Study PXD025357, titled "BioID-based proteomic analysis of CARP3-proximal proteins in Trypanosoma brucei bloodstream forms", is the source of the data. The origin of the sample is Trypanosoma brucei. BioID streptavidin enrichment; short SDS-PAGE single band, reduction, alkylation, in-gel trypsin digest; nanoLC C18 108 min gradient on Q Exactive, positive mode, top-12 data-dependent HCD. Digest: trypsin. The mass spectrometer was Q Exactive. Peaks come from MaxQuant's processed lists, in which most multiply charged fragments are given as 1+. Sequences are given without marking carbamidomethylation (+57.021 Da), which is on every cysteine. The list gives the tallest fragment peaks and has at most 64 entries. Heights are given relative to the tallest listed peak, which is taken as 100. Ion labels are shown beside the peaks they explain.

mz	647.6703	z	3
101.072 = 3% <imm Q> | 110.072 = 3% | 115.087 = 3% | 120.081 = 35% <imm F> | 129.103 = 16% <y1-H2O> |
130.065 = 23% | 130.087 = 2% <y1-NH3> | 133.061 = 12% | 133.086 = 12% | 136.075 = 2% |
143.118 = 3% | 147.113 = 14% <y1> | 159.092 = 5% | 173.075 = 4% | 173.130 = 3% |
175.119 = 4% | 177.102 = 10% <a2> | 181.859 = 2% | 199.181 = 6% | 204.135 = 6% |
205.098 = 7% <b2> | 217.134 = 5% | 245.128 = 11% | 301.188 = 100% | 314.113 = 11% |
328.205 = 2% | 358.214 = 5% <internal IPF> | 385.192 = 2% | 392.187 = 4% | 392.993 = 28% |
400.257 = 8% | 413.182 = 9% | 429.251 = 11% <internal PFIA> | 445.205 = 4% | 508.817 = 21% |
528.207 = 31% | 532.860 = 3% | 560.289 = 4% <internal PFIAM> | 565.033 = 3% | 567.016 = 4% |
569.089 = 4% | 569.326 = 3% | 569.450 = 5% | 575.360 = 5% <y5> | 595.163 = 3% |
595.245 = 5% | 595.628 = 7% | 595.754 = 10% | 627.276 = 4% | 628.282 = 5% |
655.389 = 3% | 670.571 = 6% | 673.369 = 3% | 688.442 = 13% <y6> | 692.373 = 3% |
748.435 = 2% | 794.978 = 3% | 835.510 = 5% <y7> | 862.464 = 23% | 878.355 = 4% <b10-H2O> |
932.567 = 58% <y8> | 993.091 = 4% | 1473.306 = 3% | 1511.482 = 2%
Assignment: GFASQGM[Oxidation]GGSIPFIAMLLK
ID confidence: highly likely, 90%
Modifications: oxidation on M7; Molecular formula: C88H141N21O24S2; Precursor mass error: -0.5 ppm; Matched intensity: 31%; Protein match: Peptidase M20/M25/M40, putative (Tb06.28F21.350, Q581E8); Position in protein: 402-420; Order not shown by the fragments: G1-F2, A3-I11, A15-L18